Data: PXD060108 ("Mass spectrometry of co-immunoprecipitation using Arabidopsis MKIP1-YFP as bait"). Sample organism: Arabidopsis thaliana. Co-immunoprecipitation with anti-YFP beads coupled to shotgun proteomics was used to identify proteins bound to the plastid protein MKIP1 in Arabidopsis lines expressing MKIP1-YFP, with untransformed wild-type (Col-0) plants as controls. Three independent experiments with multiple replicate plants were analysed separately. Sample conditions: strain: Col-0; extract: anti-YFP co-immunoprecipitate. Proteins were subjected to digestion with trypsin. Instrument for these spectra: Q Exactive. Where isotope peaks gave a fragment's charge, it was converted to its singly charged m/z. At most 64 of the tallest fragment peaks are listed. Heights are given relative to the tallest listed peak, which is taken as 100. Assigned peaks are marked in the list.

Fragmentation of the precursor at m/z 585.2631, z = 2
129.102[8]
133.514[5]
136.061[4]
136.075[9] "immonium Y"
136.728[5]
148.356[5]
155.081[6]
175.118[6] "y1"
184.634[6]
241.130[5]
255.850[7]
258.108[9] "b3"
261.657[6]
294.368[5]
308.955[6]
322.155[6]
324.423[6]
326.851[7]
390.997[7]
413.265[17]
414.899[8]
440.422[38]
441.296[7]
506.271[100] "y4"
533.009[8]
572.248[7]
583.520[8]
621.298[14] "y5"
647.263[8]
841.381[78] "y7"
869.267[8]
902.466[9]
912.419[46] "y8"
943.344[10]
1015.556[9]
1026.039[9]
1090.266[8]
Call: AGEAGYDPFSR 99%
Modifications: none
Molecular formula: C51H72N14O18
Precursor mass error: -2.8 ppm
Explained intensity: 52%
Cleavages seen: 5 of 10
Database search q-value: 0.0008
Precursor neutral mass: 1168.512 Da
Order not fixed by the main ion series: A1-E3, G5-Y6, P8-S10